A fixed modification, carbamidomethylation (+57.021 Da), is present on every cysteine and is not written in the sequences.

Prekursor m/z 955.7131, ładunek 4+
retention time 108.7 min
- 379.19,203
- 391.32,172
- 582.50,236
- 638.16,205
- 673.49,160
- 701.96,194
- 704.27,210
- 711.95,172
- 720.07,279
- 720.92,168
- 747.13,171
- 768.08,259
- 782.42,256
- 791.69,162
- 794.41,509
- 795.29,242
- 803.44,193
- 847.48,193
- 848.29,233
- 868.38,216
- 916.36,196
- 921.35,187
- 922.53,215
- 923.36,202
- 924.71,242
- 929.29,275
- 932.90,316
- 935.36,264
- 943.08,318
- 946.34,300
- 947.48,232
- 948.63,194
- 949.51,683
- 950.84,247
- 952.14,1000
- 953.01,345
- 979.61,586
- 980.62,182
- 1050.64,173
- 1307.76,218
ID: NTYANHAFENFEIAAYESLLTIGEAAGQGGSLTGFR (highly likely)
Modified residues: none
Molecular formula: C170H251N45O56
Calculated monoisotopic mass: 3818.8176 Da
Explained intensity: 28%
Backbone bonds with an ion: 8 of 35
Neutral mass: 3818.823 Da
Stretches of unproven order: N1-E12, I13-A15, E17-I22, G23-A25, G29-R36
Peak identities: 379.19 -> y3 or b3, 720.07 -> b12^2, 794.41 -> y8, 795.29 -> y8 13C, 847.48 -> b15^2, 922.53 -> y9, 929.29 -> b16^2, 979.61 -> y10, 980.62 -> y10 13C, 1050.64 -> y11, 1307.76 -> y14

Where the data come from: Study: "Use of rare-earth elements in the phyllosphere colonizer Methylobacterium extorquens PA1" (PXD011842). The specimen is from Methylorubrum extorquens PA1. Sample details: strain: PA1; material: bacterial cells; setting: in planta (Arabidopsis thaliana phyllosphere). Proteins were subjected to digestion with trypsin. Acquisition: HCD on Orbitrap Fusion. Fragment m/z values are accurate only to about 0.5.